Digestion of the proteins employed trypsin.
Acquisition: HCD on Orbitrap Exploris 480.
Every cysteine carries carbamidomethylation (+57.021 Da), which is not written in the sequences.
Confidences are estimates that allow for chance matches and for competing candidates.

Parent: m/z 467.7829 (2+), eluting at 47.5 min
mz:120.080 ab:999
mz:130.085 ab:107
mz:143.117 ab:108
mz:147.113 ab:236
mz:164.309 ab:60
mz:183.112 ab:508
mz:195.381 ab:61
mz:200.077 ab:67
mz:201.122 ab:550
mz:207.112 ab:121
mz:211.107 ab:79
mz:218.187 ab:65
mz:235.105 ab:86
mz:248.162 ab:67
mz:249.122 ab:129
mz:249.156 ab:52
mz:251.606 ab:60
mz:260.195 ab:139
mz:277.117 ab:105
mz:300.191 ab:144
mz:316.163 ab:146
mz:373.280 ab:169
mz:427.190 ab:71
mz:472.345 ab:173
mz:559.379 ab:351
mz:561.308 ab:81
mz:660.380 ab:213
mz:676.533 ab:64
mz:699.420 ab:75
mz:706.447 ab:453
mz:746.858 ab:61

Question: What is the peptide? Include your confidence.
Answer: EVFSVLLK
Probability correct: 99%

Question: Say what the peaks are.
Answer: y1 = 147.113, y2 = 260.195, y3 = 373.280, y4 = 472.345, y5 = 559.379, y6 = 706.447, y1-NH3 = 130.085, b2-H2O = 211.107, a2 = 201.122, int(FS-CO) = 207.112, int(FS) = 235.105, int(SVL) = 300.191, imm F = 120.080

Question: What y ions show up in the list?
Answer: y1, y2, y3, y4, y5 and y6.

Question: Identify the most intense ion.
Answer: Peak at m/z 120.080, assigned imm F: the immonium ion of phenylalanine.